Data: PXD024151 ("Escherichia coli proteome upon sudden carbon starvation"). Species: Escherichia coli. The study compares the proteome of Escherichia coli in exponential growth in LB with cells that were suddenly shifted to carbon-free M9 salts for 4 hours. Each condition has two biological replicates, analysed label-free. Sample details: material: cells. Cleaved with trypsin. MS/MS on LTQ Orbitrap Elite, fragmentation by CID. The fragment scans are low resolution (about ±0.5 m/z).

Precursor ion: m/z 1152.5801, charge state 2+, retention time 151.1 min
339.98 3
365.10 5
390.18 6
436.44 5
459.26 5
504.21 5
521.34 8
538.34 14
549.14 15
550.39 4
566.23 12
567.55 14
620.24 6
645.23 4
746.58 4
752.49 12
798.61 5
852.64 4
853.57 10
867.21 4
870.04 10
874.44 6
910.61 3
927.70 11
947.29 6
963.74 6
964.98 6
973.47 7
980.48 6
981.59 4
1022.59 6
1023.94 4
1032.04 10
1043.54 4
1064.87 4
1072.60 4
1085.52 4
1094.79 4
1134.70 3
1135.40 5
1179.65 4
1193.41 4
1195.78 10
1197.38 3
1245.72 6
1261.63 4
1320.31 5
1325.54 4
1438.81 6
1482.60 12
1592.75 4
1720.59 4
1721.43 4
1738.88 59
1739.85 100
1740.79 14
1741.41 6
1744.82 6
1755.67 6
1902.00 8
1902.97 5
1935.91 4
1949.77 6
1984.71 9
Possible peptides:
1. GALPNIPGM[+15.9949]ELTDNLMAFVER	fairly high
Elemental formula: C100H162N26O32S2; Mass error: +7.2 ppm; Intensity explained: 27%; Bond coverage: 7 of 20; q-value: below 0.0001; From protein: Mannitol-1-phosphate 5-dehydrogenase (mtlD, Q8XDG9); Residues: 191-211; Protein's organism: Escherichia coli; Neutral mass: 2303.146 Da; Order not shown by the fragments: G1-L3, P4-I6, P7-L11, D13-L15, M16-A17, V19-R21
Fragment assignments:
339.98 3 unknown
365.10 5 unknown
390.18 6 unknown
436.44 5 b5-NH3
459.26 5 unknown
504.21 5 unknown
521.34 8 unknown
538.34 14 a6
549.14 15 unknown
550.39 4 y4
566.23 12 b6
567.55 14 unknown
620.24 6 unknown
645.23 4 unknown
746.58 4 unknown
752.49 12 y6
798.61 5 unknown
852.64 4 unknown
853.57 10 unknown
867.21 4 unknown
870.04 10 y15^2
874.44 6 unknown
910.61 3 unknown
927.70 11 unknown
947.29 6 unknown
963.74 6 unknown
964.98 6 unknown
973.47 7 unknown
980.48 6 unknown
981.59 4 unknown
1022.59 6 unknown
1023.94 4 unknown
1032.04 10 y18^2
1043.54 4 unknown
1064.87 4 unknown
1072.60 4 unknown
1085.52 4 unknown
1094.79 4 y9
1134.70 3 unknown
1135.40 5 unknown
1179.65 4 unknown
1193.41 4 unknown
1195.78 10 y10
1197.38 3 unknown
1245.72 6 unknown
1261.63 4 unknown
1320.31 5 unknown
1325.54 4 unknown
1438.81 6 unknown
1482.60 12 unknown
1592.75 4 unknown
1720.59 4 unknown
1721.43 4 unknown
1738.88 59 y15
1739.85 100 unknown
1740.79 14 unknown
1741.41 6 unknown
1744.82 6 unknown
1755.67 6 unknown
1902.00 8 b18
1902.97 5 b18 13C
1935.91 4 unknown
1949.77 6 unknown
1984.71 9 unknown